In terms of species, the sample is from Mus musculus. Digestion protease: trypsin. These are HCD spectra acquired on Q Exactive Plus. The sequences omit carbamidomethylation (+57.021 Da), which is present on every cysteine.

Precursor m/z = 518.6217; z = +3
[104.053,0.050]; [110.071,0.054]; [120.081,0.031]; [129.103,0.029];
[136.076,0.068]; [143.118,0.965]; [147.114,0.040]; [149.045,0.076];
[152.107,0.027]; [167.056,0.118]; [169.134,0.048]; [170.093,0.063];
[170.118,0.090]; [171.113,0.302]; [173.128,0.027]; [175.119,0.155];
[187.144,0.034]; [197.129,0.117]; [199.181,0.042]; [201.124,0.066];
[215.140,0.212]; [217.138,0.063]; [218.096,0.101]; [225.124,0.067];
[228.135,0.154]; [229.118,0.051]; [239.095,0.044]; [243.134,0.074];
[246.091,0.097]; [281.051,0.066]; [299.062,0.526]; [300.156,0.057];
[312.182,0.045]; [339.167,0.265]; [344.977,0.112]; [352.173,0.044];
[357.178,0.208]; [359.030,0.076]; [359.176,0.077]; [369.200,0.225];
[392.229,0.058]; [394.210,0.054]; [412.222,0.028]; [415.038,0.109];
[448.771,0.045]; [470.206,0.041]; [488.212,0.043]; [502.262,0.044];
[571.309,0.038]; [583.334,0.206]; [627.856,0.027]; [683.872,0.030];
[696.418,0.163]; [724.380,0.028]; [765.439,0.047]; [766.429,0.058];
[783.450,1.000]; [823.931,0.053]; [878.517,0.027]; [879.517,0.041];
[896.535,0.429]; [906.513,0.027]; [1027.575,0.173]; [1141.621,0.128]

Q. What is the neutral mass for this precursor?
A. The calculation (m/z − 1.00728) × 3 returns 1552.843 Da.

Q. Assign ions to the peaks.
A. 175.119 y1 +R | 312.182 y2 +H | 369.200 y3 +G | 583.334 y4 +K[hydroxyisobutyryl] | 696.418 y5 +L | 783.450 y6 +S | 392.229 y6++ | 896.535 y7 +I | 448.771 y7++ | 1027.575 y8 +M | 1141.621 y9 +N | 571.309 y9++ | 627.856 y10++ +L | 171.113 b2 +AV | 300.156 b3 +E | 352.173 y3-NH3 | 765.439 y6-H2O | 766.429 y6-NH3 | 878.517 y7-H2O | 143.118 a2 | 173.128 int(IS-CO) | 201.124 int(IS) | 215.140 int(EL-CO) | 218.096 int(NM-CO) | 225.124 int(EL-H2O) | 228.135 int(LN) | 229.118 int(VE) | 243.134 int(EL) | 246.091 int(NM) | 339.167 int(ELN-H2O) | 357.178 int(ELN) | 359.176 int(LNM) | 104.053 imm M | 110.071 imm H

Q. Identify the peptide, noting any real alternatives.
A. {"AVELNMISLK[hydroxyisobutyryl]GHR": "90%"}

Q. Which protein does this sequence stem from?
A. Phosphoserine aminotransferase (Psat1, Q99K85), residues 324 to 336.

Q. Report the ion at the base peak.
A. The peak at m/z 783.450 comes from y6, that is, the last 6 residues (SLKGHR), charge 1+.